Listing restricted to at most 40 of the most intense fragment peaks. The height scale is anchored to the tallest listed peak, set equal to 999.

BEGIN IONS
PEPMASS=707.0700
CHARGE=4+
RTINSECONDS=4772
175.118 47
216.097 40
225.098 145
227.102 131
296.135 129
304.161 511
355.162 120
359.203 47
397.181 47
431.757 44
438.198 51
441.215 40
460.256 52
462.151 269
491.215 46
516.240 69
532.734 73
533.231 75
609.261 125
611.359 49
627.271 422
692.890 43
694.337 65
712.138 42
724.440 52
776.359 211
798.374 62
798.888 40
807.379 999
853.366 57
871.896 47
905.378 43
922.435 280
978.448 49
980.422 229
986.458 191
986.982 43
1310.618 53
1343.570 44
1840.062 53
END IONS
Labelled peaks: y1 (175.118) | y2 (304.161) | y4 (516.240) | y6 (776.359) | y11 2+ (694.337) | y13 2+ (807.379) | y14 2+ (871.896) | y15 2+ (922.435) | y16 2+ (986.458) | b2 (225.098) | b3 (296.135) | b4 (397.181) | b6 (627.271) | b8 (853.366) | b9 2+ (491.215) | y13-H2O 2+ (798.374) | b6-H2O (609.261) | b10-H2O 2+ (532.734) | b10-NH3 2+ (533.231) | int. EP (227.102) | int. PEQ (355.162)
Candidate peptides:
#1 SHATTEPEQTEPEQREPTPYPDER isolated at M+1 (confidence 90%)
Modified residues: none | Intensity explained: 75% | Taxon: Homo sapiens

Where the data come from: Species of origin: Homo sapiens. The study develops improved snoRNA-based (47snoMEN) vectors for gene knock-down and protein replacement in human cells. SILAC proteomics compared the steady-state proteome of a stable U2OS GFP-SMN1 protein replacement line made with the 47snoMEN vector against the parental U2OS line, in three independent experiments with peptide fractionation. Sample details: strain: U2OS; material: whole cell lysate; method: SILAC (light vs heavy arginine), Q Exactive Top10 DDA. Enzyme used for proteolysis: trypsin. Fragmentation technique: HCD.